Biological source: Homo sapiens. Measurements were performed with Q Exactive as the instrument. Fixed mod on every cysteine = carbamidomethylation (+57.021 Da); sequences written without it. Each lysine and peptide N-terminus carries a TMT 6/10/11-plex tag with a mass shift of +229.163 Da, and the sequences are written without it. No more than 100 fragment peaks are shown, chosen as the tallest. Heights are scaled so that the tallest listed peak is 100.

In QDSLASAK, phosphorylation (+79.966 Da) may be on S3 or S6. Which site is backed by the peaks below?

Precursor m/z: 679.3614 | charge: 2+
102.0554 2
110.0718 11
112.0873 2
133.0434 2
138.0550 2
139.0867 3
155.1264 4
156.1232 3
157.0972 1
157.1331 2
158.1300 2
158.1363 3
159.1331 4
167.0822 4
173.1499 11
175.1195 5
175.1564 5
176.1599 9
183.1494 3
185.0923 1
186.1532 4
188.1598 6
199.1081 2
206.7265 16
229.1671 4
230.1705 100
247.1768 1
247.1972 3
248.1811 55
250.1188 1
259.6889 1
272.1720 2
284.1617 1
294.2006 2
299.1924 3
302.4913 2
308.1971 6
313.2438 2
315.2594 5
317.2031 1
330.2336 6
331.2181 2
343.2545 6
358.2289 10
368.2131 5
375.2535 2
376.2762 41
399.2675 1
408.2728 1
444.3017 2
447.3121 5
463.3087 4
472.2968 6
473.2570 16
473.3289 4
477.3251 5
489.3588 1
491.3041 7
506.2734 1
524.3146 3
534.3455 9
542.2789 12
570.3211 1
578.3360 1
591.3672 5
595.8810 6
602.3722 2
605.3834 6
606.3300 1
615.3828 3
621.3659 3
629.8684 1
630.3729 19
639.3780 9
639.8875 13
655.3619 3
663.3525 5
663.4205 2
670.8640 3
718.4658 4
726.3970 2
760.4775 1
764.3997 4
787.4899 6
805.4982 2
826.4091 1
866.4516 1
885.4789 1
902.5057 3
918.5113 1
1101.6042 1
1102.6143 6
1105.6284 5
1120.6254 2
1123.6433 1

Looking at y3 at 534.3455, y4 at 605.3834 and y5 at 718.4658, the match is with S3, not with S6. The modification lies on S3, hence QDS[+79.9663]LASAK.

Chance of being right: 99%
Marked peaks:
230.17,cleaved tag
330.23,a1
358.23,b1
376.28,y1
447.31,y2
473.26,b2
534.35,y3
542.28,b3-H3PO4
605.38,y4
630.37,prec-H3PO4++
655.36,b4-H3PO4
718.47,y5
726.40,b5-H3PO4
787.49,y6-H3PO4